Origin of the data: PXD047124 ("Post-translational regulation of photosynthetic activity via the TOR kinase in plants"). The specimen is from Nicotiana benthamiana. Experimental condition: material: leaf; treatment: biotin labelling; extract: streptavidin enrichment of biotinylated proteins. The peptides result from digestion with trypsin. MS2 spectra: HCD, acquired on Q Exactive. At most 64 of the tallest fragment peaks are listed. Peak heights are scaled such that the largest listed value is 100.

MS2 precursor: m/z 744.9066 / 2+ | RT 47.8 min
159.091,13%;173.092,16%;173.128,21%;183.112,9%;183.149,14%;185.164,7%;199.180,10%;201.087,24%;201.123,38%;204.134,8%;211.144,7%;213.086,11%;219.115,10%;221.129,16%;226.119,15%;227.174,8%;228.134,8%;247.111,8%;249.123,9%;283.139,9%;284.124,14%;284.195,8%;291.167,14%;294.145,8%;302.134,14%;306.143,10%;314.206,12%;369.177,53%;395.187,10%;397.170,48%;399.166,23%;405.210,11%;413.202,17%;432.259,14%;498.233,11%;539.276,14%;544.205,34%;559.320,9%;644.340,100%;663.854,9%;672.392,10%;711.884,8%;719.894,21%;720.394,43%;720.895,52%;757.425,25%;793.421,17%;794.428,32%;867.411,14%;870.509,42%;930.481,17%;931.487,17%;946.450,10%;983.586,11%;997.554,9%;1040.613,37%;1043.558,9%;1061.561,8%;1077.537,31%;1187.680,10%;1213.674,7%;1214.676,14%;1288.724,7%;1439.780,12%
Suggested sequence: AETFGILIPDWVK (0.99)
Modified residues: none
Elemental formula: C72H109N15O19
Precursor mass error: -2.5 ppm
Explained intensity: 33%
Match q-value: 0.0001
Measured neutral mass: 1487.799 Da
Residues whose order the peaks leave open: A1-E2, P9-D10, W11-K13
Matched peaks:
159.091,13% [W immonium];173.092,16% [a2];173.128,21% [unknown];183.112,9% [unknown];183.149,14% [unknown];185.164,7% [unknown];199.180,10% [unknown];201.087,24% [b2];201.123,38% [unknown];204.134,8% [unknown];211.144,7% [unknown];213.086,11% [unknown];219.115,10% [unknown];221.129,16% [unknown];226.119,15% [unknown];227.174,8% [unknown];228.134,8% [unknown];247.111,8% [unknown];249.123,9% [unknown];283.139,9% [unknown];284.124,14% [b3-18];284.195,8% [int GIL];291.167,14% [unknown];294.145,8% [unknown];302.134,14% [b3];306.143,10% [int TFG];314.206,12% [unknown];369.177,53% [unknown];395.187,10% [unknown];397.170,48% [unknown];399.166,23% [int PDW];405.210,11% [unknown];413.202,17% [unknown];432.259,14% [y3];498.233,11% [int PDWV];539.276,14% [unknown];544.205,34% [unknown];559.320,9% [unknown];644.340,100% [y5];663.854,9% [unknown];672.392,10% [unknown];711.884,8% [unknown];719.894,21% [unknown];720.394,43% [unknown];720.895,52% [unknown];757.425,25% [y6];793.421,17% [unknown];794.428,32% [unknown];867.411,14% [unknown];870.509,42% [y7];930.481,17% [unknown];931.487,17% [unknown];946.450,10% [unknown];983.586,11% [y8];997.554,9% [unknown];1040.613,37% [y9];1043.558,9% [unknown];1061.561,8% [unknown];1077.537,31% [unknown];1187.680,10% [y10];1213.674,7% [unknown];1214.676,14% [unknown];1288.724,7% [y11];1439.780,12% [unknown]